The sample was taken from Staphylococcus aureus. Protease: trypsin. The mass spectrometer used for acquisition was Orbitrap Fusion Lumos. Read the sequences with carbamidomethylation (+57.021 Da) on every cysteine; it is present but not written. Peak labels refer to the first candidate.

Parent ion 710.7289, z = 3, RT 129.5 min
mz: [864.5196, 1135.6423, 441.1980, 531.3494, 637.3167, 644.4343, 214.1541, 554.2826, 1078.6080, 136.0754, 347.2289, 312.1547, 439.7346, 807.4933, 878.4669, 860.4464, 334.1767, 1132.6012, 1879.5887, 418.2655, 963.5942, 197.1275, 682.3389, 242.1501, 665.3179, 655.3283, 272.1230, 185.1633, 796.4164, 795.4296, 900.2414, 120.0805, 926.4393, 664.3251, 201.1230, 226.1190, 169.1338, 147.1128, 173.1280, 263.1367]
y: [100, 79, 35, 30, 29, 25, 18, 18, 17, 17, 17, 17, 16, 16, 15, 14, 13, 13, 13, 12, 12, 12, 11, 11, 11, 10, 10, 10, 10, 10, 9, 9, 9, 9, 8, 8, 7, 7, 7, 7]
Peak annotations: 147.1128 [y1], 347.2289 [y3], 418.2655 [y4], 531.3494 [y5], 644.4343 [y6], 807.4933 [y7], 864.5196 [y8], 963.5942 [y9], 1078.6080 [y10], 1135.6423 [y11], 242.1501 [b2], 682.3389 [b6], 795.4296 [b7], 201.1230 [y4-17^2], 664.3251 [b6-18], 665.3179 [b6-17], 878.4669 [b8-18], 214.1541 [a2], 169.1338 [PV-28 internal], 197.1275 [PV internal], 272.1230 [VGD internal], 312.1547 [PVD internal], 334.1767 [GYI internal], 441.1980 [PVDE internal], 554.2826 [PVDEL internal], 655.3283 [PVDELT internal], 136.0754 [imm Y]
Top candidate: QLPVDELTVGDVGYIIASIK 0.99
Modifications: none | Theoretical neutral mass: 2129.1620 Da | Precursor error: +1.4 ppm | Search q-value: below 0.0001 | Measured neutral mass: 2129.165 Da | Stretches of unproven order: Q1-L2, P3-E6, T8-V9, S18-I19